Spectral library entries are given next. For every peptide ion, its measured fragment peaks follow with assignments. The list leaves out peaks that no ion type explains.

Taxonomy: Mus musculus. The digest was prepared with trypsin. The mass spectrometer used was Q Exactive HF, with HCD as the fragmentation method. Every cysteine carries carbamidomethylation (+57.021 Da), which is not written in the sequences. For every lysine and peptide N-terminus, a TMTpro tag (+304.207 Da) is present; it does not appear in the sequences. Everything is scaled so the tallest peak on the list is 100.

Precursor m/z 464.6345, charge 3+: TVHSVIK
[
159.113	11.5 int. SV-CO;
187.108	1.5 int. SV;
207.088	7.0 int. HS-H2O;
209.140	1.6 int. VH-CO;
225.098	6.3 int. HS;
237.135	3.0 int. VH;
305.214	8.3 whole tag;
306.156	2.3 int. VHS-H2O;
321.698	42.7 b3++;
324.166	2.1 int. VHS;
356.209	57.7 b4-H2O++;
365.214	27.9 b4++;
378.267	4.8 a1;
405.744	3.6 b5-H2O++;
406.262	57.5 b1;
433.309	2.8 y1-H2O;
434.294	1.0 y1-NH3;
435.280	2.5 y5-H2O++;
451.320	52.0 y1;
477.336	16.1 a2;
487.320	20.6 b2-H2O;
505.330	100.0 b2;
564.404	38.3 y2;
614.395	4.6 a3;
642.389	4.5 b3;
663.472	8.3 y3;
701.425	1.4 a4;
711.412	2.0 b4-H2O;
729.422	2.2 b4;
732.494	1.1 y4-H2O;
750.505	7.6 y4;
810.479	1.3 b5-H2O;
828.490	1.3 b5;
869.552	1.1 y5-H2O
]
Match confidence: 0.99

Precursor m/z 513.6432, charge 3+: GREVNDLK
[
259.672	7.6 b2++;
305.214	29.2 whole tag;
315.680	7.4 b3-NH3++;
324.194	6.1 b3++;
362.236	11.3 b1;
430.749	6.4 b5++;
451.320	58.7 y1;
488.262	100.0 b6++;
501.311	24.4 b2-NH3;
544.804	10.1 b7++;
564.404	55.7 y2;
630.354	48.2 b3-NH3;
679.430	12.3 y3;
729.420	10.2 b4-NH3;
793.473	9.0 y4;
860.490	6.0 b5;
958.492	17.0 b6-NH3;
975.518	53.9 b6
]
Match confidence: 0.99